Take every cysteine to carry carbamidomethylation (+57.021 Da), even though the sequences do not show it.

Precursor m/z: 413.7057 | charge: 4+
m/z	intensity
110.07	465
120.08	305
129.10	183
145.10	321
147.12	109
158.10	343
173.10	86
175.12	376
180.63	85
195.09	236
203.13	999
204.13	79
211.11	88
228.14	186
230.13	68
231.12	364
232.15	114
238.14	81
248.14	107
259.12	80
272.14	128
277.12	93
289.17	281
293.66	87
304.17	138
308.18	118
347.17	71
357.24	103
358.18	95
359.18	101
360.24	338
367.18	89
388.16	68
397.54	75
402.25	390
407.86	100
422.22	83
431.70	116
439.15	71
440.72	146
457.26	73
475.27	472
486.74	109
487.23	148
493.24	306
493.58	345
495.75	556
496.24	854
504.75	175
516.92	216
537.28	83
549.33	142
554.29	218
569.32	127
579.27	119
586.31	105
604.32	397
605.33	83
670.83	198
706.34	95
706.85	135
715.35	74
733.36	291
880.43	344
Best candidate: DAVKMVQFEEN(+0.98)GRK - 0.99
Modified residues: deamidation on N11
Monoisotopic mass: 1650.8036 Da
Precursor error: -6.0 ppm
Intensity explained: 40%
Bond coverage: 8 of 13
Species: Homo sapiens
Precursor neutral mass: 1650.794 Da
Residues whose order the peaks leave open: D1-M5, G12-R13
Ion assignments: 120.08 imm F | 129.10 y1-H2O | 147.12 y1 | 180.63 y3²⁺ | 238.14 y4²⁺ | 293.66 y5-H2O²⁺ | 358.18 y6-H2O²⁺ | 359.18 internal MVQ | 360.24 y3 | 367.18 y6²⁺ | 440.72 y7²⁺ | 457.26 y4-H2O | 475.27 y4 | 495.75 y8-H2O²⁺ | 496.24 y8-NH3²⁺ | 504.75 y8²⁺ | 554.29 y9²⁺ | 586.31 y5-H2O | 604.32 y5 | 715.35 y6-H2O | 733.36 y6 | 880.43 y7

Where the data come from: The biological material was derived from Homo sapiens. Fragmented using HCD.